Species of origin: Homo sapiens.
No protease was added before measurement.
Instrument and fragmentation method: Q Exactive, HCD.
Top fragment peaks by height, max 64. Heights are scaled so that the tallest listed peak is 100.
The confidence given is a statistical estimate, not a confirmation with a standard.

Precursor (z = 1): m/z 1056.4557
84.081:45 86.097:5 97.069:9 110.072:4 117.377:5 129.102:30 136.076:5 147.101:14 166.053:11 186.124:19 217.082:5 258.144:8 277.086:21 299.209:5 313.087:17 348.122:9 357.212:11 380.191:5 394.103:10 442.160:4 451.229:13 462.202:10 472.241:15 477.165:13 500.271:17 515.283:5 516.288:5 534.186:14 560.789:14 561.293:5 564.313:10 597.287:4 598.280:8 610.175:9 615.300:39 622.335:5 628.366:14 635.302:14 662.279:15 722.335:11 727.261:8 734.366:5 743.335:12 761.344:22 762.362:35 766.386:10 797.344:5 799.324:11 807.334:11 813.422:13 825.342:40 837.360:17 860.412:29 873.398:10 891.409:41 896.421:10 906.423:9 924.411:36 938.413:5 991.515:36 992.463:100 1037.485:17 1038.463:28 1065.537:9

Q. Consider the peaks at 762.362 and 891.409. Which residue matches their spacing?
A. The difference is 129.047, which corresponds to glutamate (E), residue mass 129.043.

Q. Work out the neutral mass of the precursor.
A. 1055.448 Da, obtained as 1 × (m/z − 1.00728).

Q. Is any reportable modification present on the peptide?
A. Yes. Modification(s): oxidation on M8.

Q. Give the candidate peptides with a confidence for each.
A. KELEDFEM[+15.9949]
Confidence: 99%
Alternative assignments: none close

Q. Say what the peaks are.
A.
84.081	imm K-NH3
86.097	imm L/I
166.053	y1
258.144	b2
277.086	y2-H2O
442.160	y3
500.271	b4
597.287	b5-H2O
598.280	b5-NH3
615.300	b5
734.366	a6
762.362	b6
799.324	y6
873.398	b7-H2O
891.409	b7
Likely interfering peptide: AEM[+15.9949]EGKYVI, 1+, precursor 1055.51. Ions: b3 348.122, b4 477.165, b5 534.186, b6 662.279, b7 825.342, b8 924.411